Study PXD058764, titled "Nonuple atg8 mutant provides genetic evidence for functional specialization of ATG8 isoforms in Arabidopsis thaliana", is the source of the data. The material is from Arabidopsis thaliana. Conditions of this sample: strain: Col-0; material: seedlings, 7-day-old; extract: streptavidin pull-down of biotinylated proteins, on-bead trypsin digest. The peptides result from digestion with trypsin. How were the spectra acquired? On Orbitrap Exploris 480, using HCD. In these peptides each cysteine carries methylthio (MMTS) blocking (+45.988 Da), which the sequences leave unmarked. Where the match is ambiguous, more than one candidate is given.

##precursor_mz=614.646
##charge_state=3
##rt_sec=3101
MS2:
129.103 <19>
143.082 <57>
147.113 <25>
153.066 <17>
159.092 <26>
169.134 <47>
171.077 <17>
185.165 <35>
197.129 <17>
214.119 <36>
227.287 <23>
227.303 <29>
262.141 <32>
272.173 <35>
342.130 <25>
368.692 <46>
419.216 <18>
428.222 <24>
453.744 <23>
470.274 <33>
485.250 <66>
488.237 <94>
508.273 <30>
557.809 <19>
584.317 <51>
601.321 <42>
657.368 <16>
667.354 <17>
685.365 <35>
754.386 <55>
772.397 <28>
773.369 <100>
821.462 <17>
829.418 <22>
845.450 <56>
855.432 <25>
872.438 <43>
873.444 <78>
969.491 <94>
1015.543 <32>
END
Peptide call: RALENTSTPVGDLPEDK - 99%
Molecular formula: C77H128N22O30
Theoretical neutral mass: 1840.9167 Da
Bond coverage: 11 of 16
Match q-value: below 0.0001
Measured neutral mass: 1840.916 Da
Residues the ladder does not order: R1-E4, G11-D12, P14-E15
Matched peaks:
147.113: y1 +K
262.141: y2 +D
488.237: y4 +PE
601.321: y5 +L
773.369: y7 +GD
872.438: y8 +V
969.491: y9 +P
485.250: y9++
470.274: b4
584.317: b5 +N
685.365: b6 +T
772.397: b7 +S
873.444: b8 +T
129.103: y1-H2O
667.354: b6-H2O
754.386: b7-H2O
855.432: b8-H2O
428.222: b8-H2O++
657.368: a6
845.450: a8
169.134: int. PV-CO
197.129: int. PV
342.130: int. PED